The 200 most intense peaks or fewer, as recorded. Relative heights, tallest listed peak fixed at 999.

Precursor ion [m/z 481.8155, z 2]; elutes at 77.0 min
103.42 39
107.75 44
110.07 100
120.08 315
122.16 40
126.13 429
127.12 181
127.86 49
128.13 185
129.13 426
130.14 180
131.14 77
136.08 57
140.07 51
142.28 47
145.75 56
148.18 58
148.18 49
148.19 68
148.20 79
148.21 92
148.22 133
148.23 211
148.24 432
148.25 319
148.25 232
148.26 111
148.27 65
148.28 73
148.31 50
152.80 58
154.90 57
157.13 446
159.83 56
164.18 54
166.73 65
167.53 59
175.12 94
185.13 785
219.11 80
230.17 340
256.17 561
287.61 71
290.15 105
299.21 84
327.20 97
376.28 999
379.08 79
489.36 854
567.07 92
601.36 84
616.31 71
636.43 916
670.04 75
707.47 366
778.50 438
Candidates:
- ALAAFLK[+229.1629]: fairly high
Modifications: a TMT 6/10/11-plex tag on K7
Theoretical neutral mass: 961.6163 Da
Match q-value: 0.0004
From protein: Small ribosomal subunit protein eS19 (JPT2, A0ABI7Z5V8)
Protein positions: 180-186
Taxon: Felis catus
Matched peaks: 120.08 -> F immonium | 126.13 -> reporter ion | 127.12 -> reporter ion | 128.13 -> reporter ion | 129.13 -> reporter ion | 130.14 -> reporter ion | 131.14 -> reporter ion | 157.13 -> a2+ | 185.13 -> b2+ | 219.11 -> internal-AF | 230.17 -> tag ion | 256.17 -> b3+ | 290.15 -> internal-AAF | 299.21 -> a4+ | 327.20 -> b4+ | 376.28 -> y1+ | 489.36 -> y2+ | 636.43 -> y3+ | 707.47 -> y4+ | 778.50 -> y5+

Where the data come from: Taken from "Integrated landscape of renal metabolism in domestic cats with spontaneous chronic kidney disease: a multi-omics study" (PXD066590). Species of origin: Felis catus. The sample: material: kidney medulla. Protein digestion was performed with trypsin. Data were collected on Orbitrap Fusion Lumos.